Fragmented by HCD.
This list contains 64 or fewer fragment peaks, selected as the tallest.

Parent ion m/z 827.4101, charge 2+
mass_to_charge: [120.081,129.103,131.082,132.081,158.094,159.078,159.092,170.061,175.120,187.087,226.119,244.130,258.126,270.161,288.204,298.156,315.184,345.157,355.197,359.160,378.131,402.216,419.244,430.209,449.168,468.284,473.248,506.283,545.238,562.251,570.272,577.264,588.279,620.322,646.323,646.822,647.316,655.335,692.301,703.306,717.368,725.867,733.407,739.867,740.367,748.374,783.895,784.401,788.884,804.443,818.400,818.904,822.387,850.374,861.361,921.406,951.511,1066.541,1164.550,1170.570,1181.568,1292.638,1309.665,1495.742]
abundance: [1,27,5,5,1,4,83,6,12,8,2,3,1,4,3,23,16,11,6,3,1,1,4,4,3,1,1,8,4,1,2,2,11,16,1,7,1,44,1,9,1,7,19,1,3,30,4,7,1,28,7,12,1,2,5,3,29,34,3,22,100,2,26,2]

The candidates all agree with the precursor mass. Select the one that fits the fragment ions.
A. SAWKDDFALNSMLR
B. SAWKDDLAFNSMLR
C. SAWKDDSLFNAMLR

A, which is SAWKDDFALNSMLR. The matched b and y ions number 22 for A, 18 for B and 17 for C.

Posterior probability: 0.99
Peak labels: y10 at 1181.568, immonium W at 159.092, y11 2+ at 655.335, y9 at 1066.541, y12 2+ at 748.374, y8 at 951.511, y7 at 804.443, y11 at 1309.665, y6 at 733.407, internal WK at 315.184, y5 at 620.322, parent-NH3 2+ at 818.904, y1 at 175.120, b3 at 345.157, b5 at 588.279, b6 at 703.306, y4 at 506.283, y13 2+ isotope at 784.401, y11-NH3 2+ at 646.822, parent-H2O 2+ at 818.400, a2 at 131.082, internal WKD at 430.209, internal WKDD at 545.238, y13 2+ at 783.895, y3 at 419.244, b2 at 159.078, y10-NH3 at 1164.550, y2 at 288.204, internal KD at 244.130, b8 at 921.406, internal KDD at 359.160, internal DDFA at 449.168, y12 at 1495.742, b5-H2O at 570.272, b7 at 850.374, y11-NH3 at 1292.638, internal AW at 258.126, b4 at 473.248, internal DDF at 378.131, y1-NH3 at 158.094, immonium F at 120.081, y12-NH3 2+ at 739.867, a7 at 822.387, y11-H2O 2+ at 646.323, y3-NH3 at 402.216